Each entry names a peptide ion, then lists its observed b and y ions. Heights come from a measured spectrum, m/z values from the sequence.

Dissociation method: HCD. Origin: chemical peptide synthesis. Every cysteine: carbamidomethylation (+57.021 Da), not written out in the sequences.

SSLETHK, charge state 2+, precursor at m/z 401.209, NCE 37
147.113 <266> y1
175.071 <483> b2
257.635 <7> y4++
284.172 <1000> y2
314.177 <110> y5++
357.693 <56> y6++
385.219 <700> y3
514.262 <736> y4
627.346 <453> y5
714.378 <154> y6

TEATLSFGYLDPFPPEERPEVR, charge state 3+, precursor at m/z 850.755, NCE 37
175.119 <133> y1
231.098 <340> b2
274.187 <244> y2
302.135 <113> b3
328.696 <11> y5++
393.217 <32> y6++
403.182 <44> b4
403.230 <6> y3
500.283 <84> y4
506.265 <35> y8++
516.266 <12> b5
554.791 <423> y9++
628.325 <50> y10++
656.384 <38> y5
676.852 <1000> y11++
734.365 <26> y12++
785.426 <30> y6
790.907 <14> y13++
872.439 <19> y14++
900.949 <50> y15++
974.484 <28> y16++
1011.522 <32> y8
1018.000 <58> y17++
1074.518 <27> b19++
1074.542 <27> y18++
1108.575 <64> y9
1125.066 <13> y19++
1160.584 <14> y20++
1352.696 <40> y11

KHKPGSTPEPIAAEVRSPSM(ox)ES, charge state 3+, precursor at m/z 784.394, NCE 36
106.050 <94> y1
266.161 <1000> b2
368.709 <131> b7++
382.128 <85> y3
394.256 <291> b3
417.235 <95> b8++
481.756 <513> b9++
491.309 <54> b4
530.283 <644> b10++
586.825 <330> b11++
622.343 <216> b12++
653.245 <71> y6
657.862 <84> b13++
695.338 <119> y13++
722.383 <109> b14++
736.410 <334> b7
809.346 <241> y7
908.414 <364> y8
962.505 <544> b9
1037.457 <300> y9
1108.494 <419> y10
1179.531 <631> y11
1292.615 <65> y12
1389.668 <106> y13